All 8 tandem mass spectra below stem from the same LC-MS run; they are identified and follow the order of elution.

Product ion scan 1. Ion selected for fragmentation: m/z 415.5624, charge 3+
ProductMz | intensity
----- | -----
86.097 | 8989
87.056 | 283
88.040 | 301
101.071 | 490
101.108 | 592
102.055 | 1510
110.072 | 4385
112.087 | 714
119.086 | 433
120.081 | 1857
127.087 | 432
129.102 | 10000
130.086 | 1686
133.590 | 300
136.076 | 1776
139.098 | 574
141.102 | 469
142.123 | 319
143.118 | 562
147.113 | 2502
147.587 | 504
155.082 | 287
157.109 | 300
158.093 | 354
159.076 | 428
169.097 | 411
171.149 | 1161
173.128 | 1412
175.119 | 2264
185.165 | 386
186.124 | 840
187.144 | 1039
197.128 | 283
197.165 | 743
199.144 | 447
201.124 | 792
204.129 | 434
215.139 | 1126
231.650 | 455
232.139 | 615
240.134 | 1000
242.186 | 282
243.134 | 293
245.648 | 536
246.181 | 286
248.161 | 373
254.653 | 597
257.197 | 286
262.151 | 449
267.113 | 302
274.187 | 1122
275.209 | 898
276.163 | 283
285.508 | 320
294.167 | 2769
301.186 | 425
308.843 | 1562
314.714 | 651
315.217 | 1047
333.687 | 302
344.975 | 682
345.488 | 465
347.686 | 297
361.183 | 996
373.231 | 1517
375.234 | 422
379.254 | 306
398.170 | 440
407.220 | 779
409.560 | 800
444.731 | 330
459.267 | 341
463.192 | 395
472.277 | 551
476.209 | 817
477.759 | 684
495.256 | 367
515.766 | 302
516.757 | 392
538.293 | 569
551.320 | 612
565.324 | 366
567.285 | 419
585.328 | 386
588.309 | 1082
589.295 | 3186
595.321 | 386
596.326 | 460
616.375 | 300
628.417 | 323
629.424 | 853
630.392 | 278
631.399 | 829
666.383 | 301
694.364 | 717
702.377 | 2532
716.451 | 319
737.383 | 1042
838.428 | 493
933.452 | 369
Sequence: RHLTGEFEKK 99%
Modified residues: none
Molecular formula: C55H89N17O16
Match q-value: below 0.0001
Observed mass: 1243.665 Da
Ion assignments:
  147.113 y1+
  275.209 y2+
  551.320 y4+
  276.163 y4++
  737.383 y6+
  838.428 y7+
  294.167 b2+
  147.587 b2++
  204.129 b3++
  254.653 b4++
  565.324 b5+
  694.364 b6+
  347.686 b6++
  129.102 y1-H2O+
  130.086 y1-NH3+
  257.197 y2-H2O+
  245.648 b4-H2O++
  379.254 a3+
  409.560 parent-H2O+++
  86.097 imm(L/I)
  101.108 imm(K)
  102.055 imm(E)
  110.072 imm(H)
  112.087 imm(R-NH3)
  120.081 imm(F)

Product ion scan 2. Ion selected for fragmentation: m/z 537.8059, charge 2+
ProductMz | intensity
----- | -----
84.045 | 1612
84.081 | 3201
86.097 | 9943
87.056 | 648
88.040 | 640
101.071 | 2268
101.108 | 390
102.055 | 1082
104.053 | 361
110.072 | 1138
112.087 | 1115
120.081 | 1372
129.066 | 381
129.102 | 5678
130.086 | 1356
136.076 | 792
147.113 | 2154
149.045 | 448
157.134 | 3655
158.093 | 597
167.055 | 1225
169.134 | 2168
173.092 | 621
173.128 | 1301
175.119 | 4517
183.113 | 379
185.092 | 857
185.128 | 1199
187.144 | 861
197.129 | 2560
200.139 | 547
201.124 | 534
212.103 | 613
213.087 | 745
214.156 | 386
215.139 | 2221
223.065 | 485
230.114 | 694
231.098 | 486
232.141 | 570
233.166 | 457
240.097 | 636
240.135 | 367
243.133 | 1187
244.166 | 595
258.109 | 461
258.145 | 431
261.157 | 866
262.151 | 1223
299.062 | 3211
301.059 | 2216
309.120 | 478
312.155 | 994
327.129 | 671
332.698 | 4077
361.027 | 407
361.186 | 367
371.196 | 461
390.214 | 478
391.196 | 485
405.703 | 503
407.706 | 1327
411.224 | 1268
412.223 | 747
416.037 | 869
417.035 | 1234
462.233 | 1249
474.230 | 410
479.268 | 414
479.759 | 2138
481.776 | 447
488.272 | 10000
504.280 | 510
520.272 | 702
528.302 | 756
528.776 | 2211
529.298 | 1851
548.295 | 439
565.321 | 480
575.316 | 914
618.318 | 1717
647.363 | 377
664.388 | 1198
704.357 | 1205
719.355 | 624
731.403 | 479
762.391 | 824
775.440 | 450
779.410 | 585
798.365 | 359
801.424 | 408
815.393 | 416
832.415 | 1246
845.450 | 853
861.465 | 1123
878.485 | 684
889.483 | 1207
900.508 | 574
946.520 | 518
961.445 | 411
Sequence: VPVDVAYRR 99%
Modified residues: none
Molecular formula: C48H79N15O13
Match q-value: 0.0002
Observed mass: 1073.597 Da
Ion assignments:
  175.119 y1+
  565.321 y4+
  664.388 y5+
  332.698 y5++
  779.410 y6+
  390.214 y6++
  878.485 y7+
  488.272 y8++
  197.129 b2+
  411.224 b4+
  158.093 y1-NH3+
  548.295 y4-NH3+
  647.363 y5-NH3+
  762.391 y6-NH3+
  861.465 y7-NH3+
  479.268 y8-H2O++
  479.759 y8-NH3++
  169.134 a2+
  529.298 parent-NH3++
  312.155 PVD internal
  88.040 imm(D)
  112.087 imm(R-NH3)
  136.076 imm(Y)

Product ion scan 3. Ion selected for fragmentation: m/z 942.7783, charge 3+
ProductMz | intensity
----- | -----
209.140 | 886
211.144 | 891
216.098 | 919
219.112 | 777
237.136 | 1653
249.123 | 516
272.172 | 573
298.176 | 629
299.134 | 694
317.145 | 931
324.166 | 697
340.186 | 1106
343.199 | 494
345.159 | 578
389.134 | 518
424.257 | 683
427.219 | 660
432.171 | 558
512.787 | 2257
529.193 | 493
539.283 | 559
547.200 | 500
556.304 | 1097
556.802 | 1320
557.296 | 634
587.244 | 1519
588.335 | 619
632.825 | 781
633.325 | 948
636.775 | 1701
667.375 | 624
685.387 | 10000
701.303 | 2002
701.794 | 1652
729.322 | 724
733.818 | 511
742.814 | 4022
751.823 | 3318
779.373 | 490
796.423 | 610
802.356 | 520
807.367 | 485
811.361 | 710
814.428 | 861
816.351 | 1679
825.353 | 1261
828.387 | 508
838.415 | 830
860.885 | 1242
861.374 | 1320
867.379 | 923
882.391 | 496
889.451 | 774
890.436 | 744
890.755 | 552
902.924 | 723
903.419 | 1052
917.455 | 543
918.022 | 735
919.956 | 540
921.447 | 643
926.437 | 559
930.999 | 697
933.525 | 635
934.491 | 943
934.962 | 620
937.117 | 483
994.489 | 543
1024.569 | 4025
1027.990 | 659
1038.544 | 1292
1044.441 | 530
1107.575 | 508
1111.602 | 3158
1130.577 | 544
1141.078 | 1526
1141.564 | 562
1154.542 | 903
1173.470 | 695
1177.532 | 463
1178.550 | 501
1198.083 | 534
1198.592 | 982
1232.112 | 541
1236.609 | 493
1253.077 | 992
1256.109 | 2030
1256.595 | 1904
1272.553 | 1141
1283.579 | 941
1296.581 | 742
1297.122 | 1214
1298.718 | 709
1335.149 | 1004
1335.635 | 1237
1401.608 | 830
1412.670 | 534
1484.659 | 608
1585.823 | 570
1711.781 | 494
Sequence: SAGTDDGFTDFKTADSVSPLEPPTKDK 90%
Modified residues: none
Molecular formula: C122H188N30O47
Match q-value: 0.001
Observed mass: 2825.313 Da
Ion assignments:
  588.335 y5+
  685.387 y6+
  343.199 y6++
  814.428 y7+
  1024.569 y9+
  512.787 y9++
  1111.602 y10+
  556.304 y10++
  1198.083 y22++
  216.098 b3+
  317.145 b4+
  432.171 b5+
  547.200 b6+
  667.375 y6-H2O+
  796.423 y7-H2O+
  1297.122 y24-H2O++
  299.134 b4-H2O+
  529.193 b6-H2O+
  298.176 SPL internal
  340.186 PLE internal
  389.134 GTDD internal
  424.257 PPTK internal
  427.219 SPLE internal
  539.283 PPTKD internal
  556.802 y10++ isotope
  1198.592 y22++ isotope

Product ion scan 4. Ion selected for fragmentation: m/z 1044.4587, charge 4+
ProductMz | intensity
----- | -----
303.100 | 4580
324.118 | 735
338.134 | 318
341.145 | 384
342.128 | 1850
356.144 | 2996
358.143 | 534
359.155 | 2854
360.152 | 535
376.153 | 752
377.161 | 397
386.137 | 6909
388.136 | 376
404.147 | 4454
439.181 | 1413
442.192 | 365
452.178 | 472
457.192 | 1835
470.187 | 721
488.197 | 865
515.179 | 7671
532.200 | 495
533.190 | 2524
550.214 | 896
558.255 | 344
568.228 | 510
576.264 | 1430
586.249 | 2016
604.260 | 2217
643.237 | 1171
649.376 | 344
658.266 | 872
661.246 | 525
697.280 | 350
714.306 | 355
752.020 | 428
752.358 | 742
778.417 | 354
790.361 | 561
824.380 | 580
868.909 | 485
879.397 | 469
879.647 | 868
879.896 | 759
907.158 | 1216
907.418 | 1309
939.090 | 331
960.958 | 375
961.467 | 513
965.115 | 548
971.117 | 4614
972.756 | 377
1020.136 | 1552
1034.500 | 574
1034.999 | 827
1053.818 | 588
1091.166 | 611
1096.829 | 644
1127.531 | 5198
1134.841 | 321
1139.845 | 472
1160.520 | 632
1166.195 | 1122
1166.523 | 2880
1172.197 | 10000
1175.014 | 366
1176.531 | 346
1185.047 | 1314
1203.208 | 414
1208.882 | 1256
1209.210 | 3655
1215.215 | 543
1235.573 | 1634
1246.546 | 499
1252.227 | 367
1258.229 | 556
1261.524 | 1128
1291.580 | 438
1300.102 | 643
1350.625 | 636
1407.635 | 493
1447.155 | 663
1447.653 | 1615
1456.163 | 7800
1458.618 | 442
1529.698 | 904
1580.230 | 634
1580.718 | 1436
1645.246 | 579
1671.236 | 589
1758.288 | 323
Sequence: [Acetyl]-METEQPEETFPNTETNGEFGERPAEDMEEEQAFKR 90%
Modified residues: acetylation on the N-terminus
Molecular formula: C175H260N46O69S2
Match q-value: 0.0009
Observed mass: 4173.806 Da
Ion assignments:
  649.376 y5+
  778.417 y6+
  790.361 y13++
  961.467 y16++
  1034.999 y17++
  752.358 y19+++
  1185.047 y20++
  1235.573 y21++
  1300.102 y22++
  1350.625 y23++
  1407.635 y24++
  1456.163 y25++
  971.117 y25+++
  1529.698 y26++
  1020.136 y26+++
  1580.230 y27++
  1053.818 y27+++
  1096.829 y28+++
  1139.845 y29+++
  1172.197 y30+++
  1291.580 y33+++
  303.100 b2+
  404.147 b3+
  533.190 b4+
  661.246 b5+
  1176.531 y20-NH3++
  1447.155 y25-H2O++
  1447.653 y25-NH3++
  386.137 b3-H2O+
  515.179 b4-H2O+
  643.237 b5-H2O+
  1458.618 b12-NH3+
  376.153 a3+
  1580.718 y27++ isotope

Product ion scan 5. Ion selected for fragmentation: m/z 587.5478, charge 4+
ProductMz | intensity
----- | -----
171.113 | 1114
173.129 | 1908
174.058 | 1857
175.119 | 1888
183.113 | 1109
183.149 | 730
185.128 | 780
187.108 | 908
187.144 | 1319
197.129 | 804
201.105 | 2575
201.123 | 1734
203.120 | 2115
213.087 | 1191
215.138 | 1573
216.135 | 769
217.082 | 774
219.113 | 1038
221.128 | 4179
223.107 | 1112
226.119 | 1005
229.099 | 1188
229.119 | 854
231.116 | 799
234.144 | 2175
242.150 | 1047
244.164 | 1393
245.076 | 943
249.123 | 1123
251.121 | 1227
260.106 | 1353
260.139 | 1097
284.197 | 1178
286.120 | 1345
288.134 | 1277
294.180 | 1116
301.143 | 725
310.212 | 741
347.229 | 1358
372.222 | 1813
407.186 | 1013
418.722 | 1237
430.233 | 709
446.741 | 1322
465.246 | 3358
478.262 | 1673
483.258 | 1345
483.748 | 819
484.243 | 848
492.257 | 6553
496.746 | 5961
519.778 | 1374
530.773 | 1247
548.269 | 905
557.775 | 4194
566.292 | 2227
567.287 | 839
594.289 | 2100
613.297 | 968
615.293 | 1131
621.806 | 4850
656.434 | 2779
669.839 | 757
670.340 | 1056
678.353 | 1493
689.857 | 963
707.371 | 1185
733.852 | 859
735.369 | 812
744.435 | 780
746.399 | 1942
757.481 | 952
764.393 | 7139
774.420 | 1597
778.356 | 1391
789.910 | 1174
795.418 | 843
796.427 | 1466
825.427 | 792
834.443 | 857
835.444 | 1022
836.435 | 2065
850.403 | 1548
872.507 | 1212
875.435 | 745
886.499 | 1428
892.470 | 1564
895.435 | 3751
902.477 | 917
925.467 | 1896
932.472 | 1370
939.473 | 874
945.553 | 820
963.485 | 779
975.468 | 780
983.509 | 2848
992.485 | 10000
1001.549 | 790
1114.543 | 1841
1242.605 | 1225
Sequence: SKLNHNAAFMQIPMGLEGNFK 99%
Modified residues: none
Molecular formula: C104H163N29O29S2
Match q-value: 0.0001
Observed mass: 2346.162 Da
Ion assignments:
  294.180 y2+
  465.246 y4+
  594.289 y5+
  707.371 y6+
  764.393 y7+
  895.435 y8+
  992.485 y9+
  496.746 y9++
  216.135 b2+
  836.435 b8+
  418.722 b8++
  983.509 b9+
  492.257 b9++
  1114.543 b10+
  557.775 b10++
  1242.605 b11+
  621.806 b11++
  678.353 b12++
  975.468 y9-NH3+
  483.748 b9-NH3++
  613.297 b11-NH3++
  669.839 b12-NH3++
  171.113 GL internal
  201.105 PM-CO internal
  219.113 AF internal
  229.099 PM internal
  242.150 QI internal
  260.106 MQ internal
  286.120 PMG internal
  670.340 b12-NH3++ isotope

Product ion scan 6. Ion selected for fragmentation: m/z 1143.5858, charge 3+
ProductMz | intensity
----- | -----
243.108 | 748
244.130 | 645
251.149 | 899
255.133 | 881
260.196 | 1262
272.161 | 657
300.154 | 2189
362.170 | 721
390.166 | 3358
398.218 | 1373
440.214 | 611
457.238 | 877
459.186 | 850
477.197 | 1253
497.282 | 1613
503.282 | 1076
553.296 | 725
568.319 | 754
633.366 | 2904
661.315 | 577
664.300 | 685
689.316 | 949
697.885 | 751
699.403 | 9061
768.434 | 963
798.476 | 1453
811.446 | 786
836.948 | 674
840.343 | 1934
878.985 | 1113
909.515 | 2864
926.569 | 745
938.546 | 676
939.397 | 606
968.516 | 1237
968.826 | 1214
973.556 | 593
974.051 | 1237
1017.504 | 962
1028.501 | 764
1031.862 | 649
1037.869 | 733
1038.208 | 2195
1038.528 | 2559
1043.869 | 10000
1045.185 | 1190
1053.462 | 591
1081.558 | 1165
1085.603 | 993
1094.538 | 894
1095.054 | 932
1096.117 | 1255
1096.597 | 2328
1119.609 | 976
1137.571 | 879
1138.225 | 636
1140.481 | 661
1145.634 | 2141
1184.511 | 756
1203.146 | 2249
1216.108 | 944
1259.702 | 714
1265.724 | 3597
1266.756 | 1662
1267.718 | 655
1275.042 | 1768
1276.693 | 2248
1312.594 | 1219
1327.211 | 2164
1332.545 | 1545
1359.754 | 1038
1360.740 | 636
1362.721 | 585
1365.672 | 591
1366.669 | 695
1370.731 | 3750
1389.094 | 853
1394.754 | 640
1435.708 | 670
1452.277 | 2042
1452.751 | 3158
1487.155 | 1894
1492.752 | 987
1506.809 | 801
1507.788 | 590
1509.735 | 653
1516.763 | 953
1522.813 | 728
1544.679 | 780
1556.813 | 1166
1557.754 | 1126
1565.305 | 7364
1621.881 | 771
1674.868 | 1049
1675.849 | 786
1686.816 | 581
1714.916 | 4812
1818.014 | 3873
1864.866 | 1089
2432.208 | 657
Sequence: DALPEYSTFDVNMKPVVQEPNQKVPVNELK 99%
Modified residues: none
Molecular formula: C153H242N38O49S
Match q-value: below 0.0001
Observed mass: 3427.736 Da
Ion assignments:
  260.196 y2+
  503.282 y4+
  699.403 y6+
  798.476 y7+
  926.569 y8+
  1265.724 y11+
  633.366 y11++
  1394.754 y12+
  697.885 y12++
  1522.813 y13+
  1621.881 y14+
  811.446 y14++
  1818.014 y16+
  909.515 y16++
  973.556 y17++
  1096.117 y19++
  1145.634 y20++
  1203.146 y21++
  1276.693 y22++
  1327.211 y23++
  1370.731 y24++
  1452.277 y25++
  1516.763 y26++
  1565.305 y27++
  1043.869 y27+++
  1081.558 y28+++
  300.154 b3+
  689.316 b6+
  1365.672 b24++
  1507.788 y26-H2O++
  1556.813 y27-NH3++
  272.161 a3+
  661.315 a6+
  1137.571 parent-H2O+++
  243.108 NQ internal
  362.170 FDV internal
  390.166 PEY internal
  440.214 PVNE internal
  477.197 PEYS internal
  553.296 PVVQE internal
  974.051 y17++ isotope

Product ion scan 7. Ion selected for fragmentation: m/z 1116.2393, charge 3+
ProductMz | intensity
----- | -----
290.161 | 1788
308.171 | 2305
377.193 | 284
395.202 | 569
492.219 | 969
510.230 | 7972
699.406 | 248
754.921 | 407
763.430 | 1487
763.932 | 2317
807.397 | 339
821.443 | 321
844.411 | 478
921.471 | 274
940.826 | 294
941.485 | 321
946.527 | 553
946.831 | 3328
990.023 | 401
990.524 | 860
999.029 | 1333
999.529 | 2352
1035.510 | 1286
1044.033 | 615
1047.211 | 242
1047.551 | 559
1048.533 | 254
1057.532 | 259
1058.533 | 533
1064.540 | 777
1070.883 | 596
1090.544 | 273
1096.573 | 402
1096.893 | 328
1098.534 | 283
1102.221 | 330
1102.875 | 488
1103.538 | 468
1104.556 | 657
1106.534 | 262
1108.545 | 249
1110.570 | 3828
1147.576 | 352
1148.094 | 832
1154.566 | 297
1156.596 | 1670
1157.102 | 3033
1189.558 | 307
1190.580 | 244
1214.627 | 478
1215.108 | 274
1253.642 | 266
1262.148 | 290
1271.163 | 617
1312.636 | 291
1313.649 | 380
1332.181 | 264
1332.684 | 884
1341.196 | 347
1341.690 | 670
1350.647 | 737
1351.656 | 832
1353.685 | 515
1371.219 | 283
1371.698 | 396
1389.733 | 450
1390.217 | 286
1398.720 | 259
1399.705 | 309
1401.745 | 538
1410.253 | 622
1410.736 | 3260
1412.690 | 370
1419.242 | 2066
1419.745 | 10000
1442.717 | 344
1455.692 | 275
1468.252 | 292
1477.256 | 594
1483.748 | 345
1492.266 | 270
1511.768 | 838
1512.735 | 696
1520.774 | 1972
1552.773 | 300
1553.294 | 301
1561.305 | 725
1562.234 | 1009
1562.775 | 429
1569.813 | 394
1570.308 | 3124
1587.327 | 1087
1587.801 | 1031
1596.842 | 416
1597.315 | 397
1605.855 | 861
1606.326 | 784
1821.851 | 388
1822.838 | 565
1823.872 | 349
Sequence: HAVSDPSILDSLDLNEDEREVLINNINRR 90%
Modified residues: none
Molecular formula: C140H232N44O51
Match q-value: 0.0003
Observed mass: 3345.696 Da
Ion assignments:
  763.430 y12++
  999.029 y16++
  1156.596 y19++
  1419.242 y24++
  1569.813 y27++
  308.171 b3+
  395.202 b4+
  510.230 b5+
  807.397 b8+
  1035.510 b10+
  1350.647 b13+
  1821.851 b17+
  754.921 y12-NH3++
  990.023 y16-H2O++
  990.524 y16-NH3++
  1104.556 y18-NH3++
  1148.094 y19-NH3++
  1262.148 y21-NH3++
  1410.736 y24-NH3++
  1468.252 y25-NH3++
  1511.768 y26-NH3++
  1561.305 y27-NH3++
  290.161 b3-H2O+
  377.193 b4-H2O+
  492.219 b5-H2O+
  1442.717 b26-H2O++
  1110.570 parent-NH3+++
  763.932 y12++ isotope
  999.529 y16++ isotope
  1157.102 y19++ isotope
  1351.656 b13+ isotope

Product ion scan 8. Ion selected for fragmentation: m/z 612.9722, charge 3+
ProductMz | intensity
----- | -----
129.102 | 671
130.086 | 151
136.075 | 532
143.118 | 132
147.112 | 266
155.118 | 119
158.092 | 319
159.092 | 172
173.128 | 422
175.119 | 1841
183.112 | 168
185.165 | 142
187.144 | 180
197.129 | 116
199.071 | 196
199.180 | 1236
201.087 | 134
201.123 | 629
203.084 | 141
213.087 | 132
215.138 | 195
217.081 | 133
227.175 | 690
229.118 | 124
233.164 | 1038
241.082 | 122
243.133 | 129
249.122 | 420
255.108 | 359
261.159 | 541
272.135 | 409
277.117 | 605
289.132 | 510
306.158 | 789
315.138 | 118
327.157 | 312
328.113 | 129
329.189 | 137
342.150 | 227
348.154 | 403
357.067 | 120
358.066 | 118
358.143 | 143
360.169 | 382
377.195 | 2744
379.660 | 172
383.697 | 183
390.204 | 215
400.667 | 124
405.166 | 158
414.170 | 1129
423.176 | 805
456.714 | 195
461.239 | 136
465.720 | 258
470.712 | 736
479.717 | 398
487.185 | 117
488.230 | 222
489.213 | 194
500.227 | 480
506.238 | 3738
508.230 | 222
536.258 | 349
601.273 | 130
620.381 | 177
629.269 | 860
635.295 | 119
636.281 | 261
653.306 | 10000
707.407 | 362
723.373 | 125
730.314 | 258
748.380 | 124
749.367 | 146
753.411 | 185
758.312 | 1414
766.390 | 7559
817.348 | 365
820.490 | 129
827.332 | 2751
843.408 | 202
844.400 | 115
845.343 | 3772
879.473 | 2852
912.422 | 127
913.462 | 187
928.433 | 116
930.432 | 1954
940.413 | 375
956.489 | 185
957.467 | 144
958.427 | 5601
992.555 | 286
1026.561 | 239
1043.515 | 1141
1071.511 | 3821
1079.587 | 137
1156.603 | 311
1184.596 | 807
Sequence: DRPMEESLLLFEAMR 99%
Modified residues: none
Molecular formula: C79H129N21O25S2
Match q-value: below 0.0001
Observed mass: 1835.895 Da
Ion assignments:
  175.119 y1+
  306.158 y2+
  377.195 y3+
  506.238 y4+
  653.306 y5+
  327.157 y5++
  766.390 y6+
  383.697 y6++
  879.473 y7+
  992.555 y8+
  1079.587 y9+
  272.135 b2+
  500.227 b4+
  629.269 b5+
  315.138 b5++
  758.312 b6+
  379.660 b6++
  845.343 b7+
  423.176 b7++
  958.427 b8+
  479.717 b8++
  1071.511 b9+
  536.258 b9++
  1184.596 b10+
  158.092 y1-NH3+
  289.132 y2-NH3+
  360.169 y3-NH3+
  488.230 y4-H2O+
  489.213 y4-NH3+
  635.295 y5-H2O+
  636.281 y5-NH3+
  748.380 y6-H2O+
  749.367 y6-NH3+
  255.108 b2-NH3+
  827.332 b7-H2O+
  414.170 b7-H2O++
  940.413 b8-H2O+
  470.712 b8-H2O++
  601.273 a5+
  730.314 a6+
  817.348 a7+
  930.432 a8+
  1043.515 a9+
  1156.603 a10+
  173.128 SL-CO internal
  183.112 SL-H2O internal
  199.071 ES-H2O internal
  199.180 LL-CO internal
  201.087 EA internal
  201.123 SL internal
  203.084 AM internal
  217.081 ES internal
  227.175 LL internal
  233.164 LF-CO internal
  249.122 FE-CO internal
  261.159 LF internal
  277.117 FE internal
  348.154 FEA internal
  358.143 PME internal
  390.204 LFE internal
  461.239 LFEA internal
  487.185 PMEE internal

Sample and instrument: Species listed for the study: Homo sapiens and Mus musculus. The peptides result from digestion with trypsin. Instrument of acquisition: Q Exactive.